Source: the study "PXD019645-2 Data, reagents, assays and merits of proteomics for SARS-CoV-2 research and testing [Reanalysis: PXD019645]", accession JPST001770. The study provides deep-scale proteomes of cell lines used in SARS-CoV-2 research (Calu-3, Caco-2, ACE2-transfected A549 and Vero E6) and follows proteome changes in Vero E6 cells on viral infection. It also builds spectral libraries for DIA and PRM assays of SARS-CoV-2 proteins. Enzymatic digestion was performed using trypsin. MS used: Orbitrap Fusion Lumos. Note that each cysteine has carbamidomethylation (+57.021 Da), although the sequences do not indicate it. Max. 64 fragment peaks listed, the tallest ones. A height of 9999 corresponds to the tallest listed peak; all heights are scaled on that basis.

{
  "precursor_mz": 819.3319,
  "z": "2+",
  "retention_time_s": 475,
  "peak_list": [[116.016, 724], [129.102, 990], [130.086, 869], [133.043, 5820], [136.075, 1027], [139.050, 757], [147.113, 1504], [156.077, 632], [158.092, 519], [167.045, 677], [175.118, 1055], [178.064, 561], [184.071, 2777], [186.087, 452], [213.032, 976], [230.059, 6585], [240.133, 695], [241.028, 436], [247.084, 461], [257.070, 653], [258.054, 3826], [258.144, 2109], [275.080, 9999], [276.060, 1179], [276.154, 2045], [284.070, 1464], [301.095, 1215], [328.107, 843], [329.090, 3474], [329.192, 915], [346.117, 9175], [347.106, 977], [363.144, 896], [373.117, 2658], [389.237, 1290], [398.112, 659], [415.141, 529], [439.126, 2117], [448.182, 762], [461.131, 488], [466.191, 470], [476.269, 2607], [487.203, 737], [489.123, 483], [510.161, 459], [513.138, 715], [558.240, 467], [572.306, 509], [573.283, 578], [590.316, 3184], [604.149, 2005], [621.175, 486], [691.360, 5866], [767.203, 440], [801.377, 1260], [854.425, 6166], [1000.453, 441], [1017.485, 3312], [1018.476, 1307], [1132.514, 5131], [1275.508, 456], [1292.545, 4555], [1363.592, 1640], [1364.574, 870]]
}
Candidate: CNACDYYTNSLEK (firm, 99%)
Mods: only the fixed ones
Molecular formula: C67H100N18O26S2
Monoisotopic mass: 1636.6498 Da
Error: -0.3 ppm
Share of listed intensity explained: 72%
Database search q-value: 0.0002
Fragment assignments: y1 (147.113), y2 (276.154), y3 (389.237), y4 (476.269), y5 (590.316), y6 (691.360), y7 (854.425), y8 (1017.485), y9 (1132.514), y10 (1292.545), y11 (1363.592), b2 (275.080), b3 (346.117), b5 (621.175), y1-H2O (129.102), y1-NH3 (130.086), y2-H2O (258.144), y5-H2O (572.306), y5-NH3 (573.283), y8-NH3 (1000.453), y10-NH3 (1275.508), b2-H2O (257.070), b2-NH3 (258.054), b3-H2O (328.107), b3-NH3 (329.090), b4-NH3 (489.123), b5-NH3 (604.149), b6-NH3 (767.203), a1 (133.043), a2 (247.084), internal NA-CO (158.092), internal NA (186.087), internal CDY (439.126), internal YTNS (466.191), internal ACDY (510.161), Y immonium (136.075)